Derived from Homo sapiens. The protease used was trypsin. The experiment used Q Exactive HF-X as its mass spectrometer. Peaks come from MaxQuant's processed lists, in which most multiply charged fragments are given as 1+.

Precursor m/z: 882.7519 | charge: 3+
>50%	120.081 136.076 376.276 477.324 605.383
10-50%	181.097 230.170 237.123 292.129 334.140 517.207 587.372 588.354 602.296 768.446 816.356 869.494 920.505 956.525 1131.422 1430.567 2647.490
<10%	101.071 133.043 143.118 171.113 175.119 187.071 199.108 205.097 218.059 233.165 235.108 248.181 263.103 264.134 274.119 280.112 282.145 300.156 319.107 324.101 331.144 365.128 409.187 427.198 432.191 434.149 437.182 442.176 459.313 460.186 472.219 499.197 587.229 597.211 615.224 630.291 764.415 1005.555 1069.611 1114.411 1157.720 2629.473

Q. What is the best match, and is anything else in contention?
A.
1) FGSYC[+57.0215]PTTC[+57.0215]GIADFLSTYQTK[+229.1629] (prob. 99%)

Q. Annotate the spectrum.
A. 101.071 is imm Q, 120.081 is imm F, 133.043 is imm C(cam), 136.076 is imm Y, 143.118 is int. GI-CO, 171.113 is int. GI, 181.097 is int. PT-H2O, 187.071 is int. AD, 199.108 is int. PT, 205.097 is b2+, 218.059 is int. C[+57.0215]G, 230.170 is tag ion, 235.108 is int. DF-CO, 263.103 is int. DF, 264.134 is a3+, 274.119 is b3-H2O+, 282.145 is int. PTT-H2O, 292.129 is b3+, 300.156 is int. PTT, 319.107 is int. TC[+57.0215]G, 324.101 is int. YC[+57.0215], 331.144 is int. C[+57.0215]GI, 334.140 is int. ADF, 376.276 is y1+, 432.191 is int. TC[+57.0215]GI, 437.182 is b4-H2O+, 459.313 is y2-H2O+, 460.186 is int. C[+57.0215]PTT, 477.324 is y2+, 517.207 is int. PTTC[+57.0215]G, 587.229 is a5+, 587.372 is y3-H2O+, 588.354 is y3-NH3+, 597.211 is b5-H2O+, 605.383 is y3+, 615.224 is b5+, 630.291 is int. PTTC[+57.0215]GI, 768.446 is y4+, 869.494 is y5+, 956.525 is y6+, 1069.611 is y7+, 1131.422 is b10+, 1430.567 is b13+

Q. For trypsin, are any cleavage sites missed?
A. Count: 0.

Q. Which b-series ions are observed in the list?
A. b2, b3, b5, b10 and b13.

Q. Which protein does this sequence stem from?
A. Fibrinogen gamma chain (FGG, P02679), residues 41 to 61.

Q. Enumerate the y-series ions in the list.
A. y1, y2, y3, y4, y5, y6 and y7.